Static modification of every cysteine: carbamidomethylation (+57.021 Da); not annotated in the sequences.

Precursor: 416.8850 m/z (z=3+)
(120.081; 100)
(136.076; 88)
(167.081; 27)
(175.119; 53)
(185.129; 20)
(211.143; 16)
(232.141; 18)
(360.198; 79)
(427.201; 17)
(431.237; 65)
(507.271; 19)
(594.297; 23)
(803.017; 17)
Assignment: EMALLPYAGAGR
Probability: 90%
Molecular formula: C55H89N15O16S | Precursor mass error: -0.1 ppm | Intensity explained: 70% | Bond coverage: 5 of 11 | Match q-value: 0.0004 | Precursor neutral mass: 1247.633 Da
Peak annotations: y1 +R at 175.12, y2 +G at 232.14, y4 +GA at 360.20, y5 +A at 431.24, y6 +Y at 594.30, b4-H2O at 427.20, int AL at 185.13, int LP at 211.14, immonium Y at 136.08

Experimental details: Derived from Microbacterium sp. Sample details: strain: HG3. Digested with trypsin. Instrument | Q Exactive HF.